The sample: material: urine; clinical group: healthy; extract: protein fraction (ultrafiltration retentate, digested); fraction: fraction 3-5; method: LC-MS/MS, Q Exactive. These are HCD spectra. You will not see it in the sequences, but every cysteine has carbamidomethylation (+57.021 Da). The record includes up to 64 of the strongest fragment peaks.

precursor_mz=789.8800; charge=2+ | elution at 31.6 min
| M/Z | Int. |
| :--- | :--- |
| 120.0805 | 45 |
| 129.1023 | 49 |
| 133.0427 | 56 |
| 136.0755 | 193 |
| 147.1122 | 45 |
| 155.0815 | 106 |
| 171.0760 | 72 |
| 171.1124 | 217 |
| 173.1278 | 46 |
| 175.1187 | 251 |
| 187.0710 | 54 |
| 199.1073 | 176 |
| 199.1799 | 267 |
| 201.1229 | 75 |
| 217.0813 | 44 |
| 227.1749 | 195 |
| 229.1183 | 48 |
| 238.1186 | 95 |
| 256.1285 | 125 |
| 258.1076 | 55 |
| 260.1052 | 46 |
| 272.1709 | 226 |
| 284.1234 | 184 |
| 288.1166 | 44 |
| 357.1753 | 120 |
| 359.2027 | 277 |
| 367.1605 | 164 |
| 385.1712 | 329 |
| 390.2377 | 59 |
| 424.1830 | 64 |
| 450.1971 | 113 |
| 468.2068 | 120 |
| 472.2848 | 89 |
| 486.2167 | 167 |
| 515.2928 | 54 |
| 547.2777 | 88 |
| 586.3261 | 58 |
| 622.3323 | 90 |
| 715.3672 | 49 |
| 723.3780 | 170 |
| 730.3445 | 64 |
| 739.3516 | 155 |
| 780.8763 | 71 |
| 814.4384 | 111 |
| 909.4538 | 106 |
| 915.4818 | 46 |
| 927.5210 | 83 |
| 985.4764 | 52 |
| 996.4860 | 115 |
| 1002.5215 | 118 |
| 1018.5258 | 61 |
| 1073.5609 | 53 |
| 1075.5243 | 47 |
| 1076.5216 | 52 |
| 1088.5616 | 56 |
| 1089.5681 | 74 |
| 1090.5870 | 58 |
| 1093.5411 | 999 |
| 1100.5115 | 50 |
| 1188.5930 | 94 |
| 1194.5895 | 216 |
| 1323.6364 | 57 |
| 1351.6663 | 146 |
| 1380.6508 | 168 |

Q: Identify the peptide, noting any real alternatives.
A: TPGETPSWTGSGFVR
Match confidence: very strong, 99%

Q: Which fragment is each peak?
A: 120.0805: immonium F, 155.0815: int(PG), 171.1124: a_2, 175.1187: y_1, 187.0710: int(GE), 199.1073: b_2, 238.1186: b_3-18, 256.1285: b_3, 284.1234: int(PGE), 288.1166: int(GET), 357.1753: a_4, 367.1605: b_4-18, 385.1712: b_4, 468.2068: b_5-18, 486.2167: b_5, 547.2777: y_10^2+, 622.3323: y_6, 723.3780: y_7, 730.3445: y_14-18^2+, 739.3516: y_14^2+, 780.8763: prec-18^2+, 909.4538: y_8, 996.4860: y_9, 1075.5243: y_10-18, 1076.5216: y_10-17, 1093.5411: y_10, 1194.5895: y_11, 1323.6364: y_12, 1380.6508: y_13

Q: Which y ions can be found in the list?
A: y1, y6, y7, y8, y9, y10, y11, y12, y13 and y14.